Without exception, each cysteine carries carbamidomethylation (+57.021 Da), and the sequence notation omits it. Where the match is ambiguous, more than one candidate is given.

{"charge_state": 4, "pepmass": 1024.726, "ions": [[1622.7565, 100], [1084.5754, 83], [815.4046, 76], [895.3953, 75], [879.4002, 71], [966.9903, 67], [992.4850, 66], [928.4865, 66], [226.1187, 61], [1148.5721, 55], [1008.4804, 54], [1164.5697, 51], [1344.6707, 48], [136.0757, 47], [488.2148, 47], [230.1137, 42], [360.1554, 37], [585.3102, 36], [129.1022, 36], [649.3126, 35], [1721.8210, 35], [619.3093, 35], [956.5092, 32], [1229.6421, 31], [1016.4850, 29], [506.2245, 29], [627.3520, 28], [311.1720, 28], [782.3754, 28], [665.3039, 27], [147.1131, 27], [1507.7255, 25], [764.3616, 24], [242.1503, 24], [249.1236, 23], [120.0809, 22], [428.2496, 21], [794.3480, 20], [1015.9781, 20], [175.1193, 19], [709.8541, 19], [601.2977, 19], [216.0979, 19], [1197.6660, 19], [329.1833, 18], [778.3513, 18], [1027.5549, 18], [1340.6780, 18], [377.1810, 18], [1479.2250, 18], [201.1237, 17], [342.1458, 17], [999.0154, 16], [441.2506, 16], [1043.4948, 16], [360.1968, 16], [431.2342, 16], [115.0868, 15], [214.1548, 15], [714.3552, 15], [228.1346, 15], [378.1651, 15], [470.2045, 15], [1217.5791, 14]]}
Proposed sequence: unidentified
Observed mass: 4094.875 Da

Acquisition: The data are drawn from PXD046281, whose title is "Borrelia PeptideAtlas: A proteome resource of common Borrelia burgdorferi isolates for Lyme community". Sample species: Borreliella burgdorferi. Sample conditions: run type: fraction series; strain: B31-5A4; extract: total proteome, high pH reversed-phase fractionation; fraction: fraction 8.